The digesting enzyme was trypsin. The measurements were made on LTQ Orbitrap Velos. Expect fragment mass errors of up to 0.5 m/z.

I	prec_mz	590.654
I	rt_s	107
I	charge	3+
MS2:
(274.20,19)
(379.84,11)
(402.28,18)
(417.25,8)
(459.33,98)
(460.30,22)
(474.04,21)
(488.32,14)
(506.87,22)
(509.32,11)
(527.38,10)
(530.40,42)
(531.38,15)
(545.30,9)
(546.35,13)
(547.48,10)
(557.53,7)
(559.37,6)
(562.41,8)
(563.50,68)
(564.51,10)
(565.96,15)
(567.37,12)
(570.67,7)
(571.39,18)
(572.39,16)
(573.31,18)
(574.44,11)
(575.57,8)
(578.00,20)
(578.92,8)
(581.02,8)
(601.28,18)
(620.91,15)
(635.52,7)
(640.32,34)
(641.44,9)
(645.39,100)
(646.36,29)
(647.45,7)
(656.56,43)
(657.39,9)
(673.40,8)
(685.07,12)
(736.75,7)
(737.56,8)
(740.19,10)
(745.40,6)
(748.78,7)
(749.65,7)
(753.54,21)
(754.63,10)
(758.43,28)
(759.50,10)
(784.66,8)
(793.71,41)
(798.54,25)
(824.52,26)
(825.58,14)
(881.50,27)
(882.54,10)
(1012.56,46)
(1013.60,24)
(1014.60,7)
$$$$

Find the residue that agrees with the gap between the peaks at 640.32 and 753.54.
Spacing 113.22 -> leucine or isoleucine (L/I), residue mass 113.08.

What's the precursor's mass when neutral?
Take the m/z, subtract 1.00728, multiply what remains by 3, and you get 1768.940 Da.

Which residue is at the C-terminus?
Arginine (R).

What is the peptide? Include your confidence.
AIINDILAGMLDAGQVR
Posterior probability: 99%

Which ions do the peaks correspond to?
274.20 [y2]; 379.84 [y7^2+]; 402.28 [y3]; 459.33 [y4]; 460.30 [y4 isotope]; 474.04 [y9^2+]; 506.87 [b10^2+]; 509.32 [y10^2+ or b5-H2O]; 527.38 [b5]; 530.40 [y5]; 531.38 [y5 isotope]; 563.50 [b11^2+]; 565.96 [y11^2+]; 620.91 [b12^2+]; 640.32 [b6]; 641.44 [b6 isotope]; 645.39 [y6]; 646.36 [y6 isotope]; 656.56 [b13^2+]; 685.07 [b14^2+]; 753.54 [b7]; 754.63 [b7 isotope]; 758.43 [y7]; 759.50 [y7 isotope]; 793.71 [y15^2+]; 798.54 [b16^2+]; 824.52 [b8]; 825.58 [b8 isotope]; 881.50 [b9]; 882.54 [b9 isotope]; 1012.56 [b10]; 1013.60 [b10 isotope]

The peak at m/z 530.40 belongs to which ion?
Identity of m/z 530.40: y5 - the last 5 residues (AGQVR), charge 1+.

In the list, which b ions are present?
b5, b6, b7, b8, b9, b10, b11, b12, b13, b14 and b16.

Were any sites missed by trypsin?
None were missed.